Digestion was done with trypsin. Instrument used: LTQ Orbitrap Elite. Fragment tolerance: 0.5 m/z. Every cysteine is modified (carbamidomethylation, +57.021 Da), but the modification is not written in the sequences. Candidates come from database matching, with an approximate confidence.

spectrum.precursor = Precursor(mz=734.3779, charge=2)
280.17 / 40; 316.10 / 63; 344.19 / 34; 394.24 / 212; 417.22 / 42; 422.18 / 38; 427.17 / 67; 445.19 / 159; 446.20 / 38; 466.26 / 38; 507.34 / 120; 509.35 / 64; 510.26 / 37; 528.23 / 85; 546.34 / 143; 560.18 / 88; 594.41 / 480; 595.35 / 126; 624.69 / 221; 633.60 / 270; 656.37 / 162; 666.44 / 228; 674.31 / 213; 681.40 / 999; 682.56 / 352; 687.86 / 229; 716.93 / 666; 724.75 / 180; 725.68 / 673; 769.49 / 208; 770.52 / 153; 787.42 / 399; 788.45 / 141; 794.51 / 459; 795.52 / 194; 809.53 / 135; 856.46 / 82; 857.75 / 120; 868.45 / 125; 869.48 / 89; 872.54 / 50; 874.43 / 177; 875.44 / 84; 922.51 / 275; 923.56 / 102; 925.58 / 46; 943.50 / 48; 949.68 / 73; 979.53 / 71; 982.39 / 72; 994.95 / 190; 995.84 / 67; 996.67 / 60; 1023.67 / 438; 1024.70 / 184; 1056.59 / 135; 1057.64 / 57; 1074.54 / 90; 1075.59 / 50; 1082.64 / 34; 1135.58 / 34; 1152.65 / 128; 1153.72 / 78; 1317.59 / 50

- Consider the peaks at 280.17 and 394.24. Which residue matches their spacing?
  The two peaks differ by 114.07; this matches asparagine (N), residue mass 114.04.

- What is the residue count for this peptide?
  Residue count: 13.

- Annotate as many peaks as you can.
  280.17 → y2
316.10 → b3
394.24 → y3
417.22 → a4
427.17 → b4-H2O
445.19 → b4
446.20 → b4 13C
507.34 → y4
528.23 → b5-H2O
546.34 → b5
594.41 → y5
595.35 → y5 13C
633.60 → y11(2+)
656.37 → b6-H2O
674.31 → b6
681.40 → y6
682.56 → y6 13C
725.68 → precursor-H2O(2+)
769.49 → b7-H2O
787.42 → b7
788.45 → b7 13C
794.51 → y7
795.52 → y7 13C
856.46 → b8-H2O
874.43 → b8
875.44 → b8 13C
922.51 → y8
923.56 → y8 13C
943.50 → b9-H2O
1023.67 → y9
1024.70 → y9 13C
1056.59 → b10-H2O
1074.54 → b10
1075.59 → b10 13C
1135.58 → y10-NH3
1152.65 → y10
1153.72 → y10 13C
1317.59 → b12

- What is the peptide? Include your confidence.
  SDLETQISSLNEK(+4)
Confidence: secure

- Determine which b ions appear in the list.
  b3, b4, b5, b6, b7, b8, b10 and b12.

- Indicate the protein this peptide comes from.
  Uveal autoantigen with coiled-coil domains and ankyrin repeats (UACA, Q9BZF9), residues 1234 to 1246.

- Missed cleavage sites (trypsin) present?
  None.

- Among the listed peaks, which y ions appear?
  y2, y3, y4, y5, y6, y7, y8, y9, y10 and y11.